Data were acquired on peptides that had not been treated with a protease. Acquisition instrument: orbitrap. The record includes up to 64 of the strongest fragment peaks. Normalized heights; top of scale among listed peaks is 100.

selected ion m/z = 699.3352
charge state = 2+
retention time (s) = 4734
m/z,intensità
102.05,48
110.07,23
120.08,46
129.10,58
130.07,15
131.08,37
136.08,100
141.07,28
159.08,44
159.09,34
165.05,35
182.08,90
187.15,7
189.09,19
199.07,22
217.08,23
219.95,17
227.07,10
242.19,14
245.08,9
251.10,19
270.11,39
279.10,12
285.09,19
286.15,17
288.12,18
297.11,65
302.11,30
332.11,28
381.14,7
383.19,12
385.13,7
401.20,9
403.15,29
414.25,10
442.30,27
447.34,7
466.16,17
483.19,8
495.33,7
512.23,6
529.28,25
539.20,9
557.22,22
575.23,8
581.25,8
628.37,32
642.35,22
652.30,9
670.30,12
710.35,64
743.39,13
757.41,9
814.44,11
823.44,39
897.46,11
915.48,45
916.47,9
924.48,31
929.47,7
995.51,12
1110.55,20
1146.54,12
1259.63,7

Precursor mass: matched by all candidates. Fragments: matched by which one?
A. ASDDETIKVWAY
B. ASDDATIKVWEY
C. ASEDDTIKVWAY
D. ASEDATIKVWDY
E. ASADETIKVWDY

ASEDATIKVWDY, labeled D. Matching b and y ions: 2 for A, 2 for B, 6 for C, 13 for D and 9 for E.

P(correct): 99%
Peak assignments: immonium E = 102.05, a2 = 131.08, immonium Y = 136.08, b2-H2O = 141.07, b2 = 159.08, immonium W = 159.09, y1 = 182.08, internal-SE-CO = 189.09, internal-SE-H2O = 199.07, internal-SE = 217.08, internal-ED-H2O = 227.07, internal-IK = 242.19, internal-ED = 245.08, b3-H2O = 270.11, y2-H2O = 279.10, internal-VW = 286.15, b3 = 288.12, y2 = 297.11, internal-WD = 302.11, internal-SED = 332.11, b4-H2O = 385.13, b4 = 403.15, internal-KVW = 414.25, internal-TIKV = 442.30, y3 = 483.19, internal-KVWD = 529.28, b6-H2O = 557.22, b6 = 575.23, b7-H2O = 670.30, y5 = 710.35, y6 = 823.44, b9-H2O = 897.46, b9 = 915.48, y7 = 924.48, y8 = 995.51, y9 = 1110.55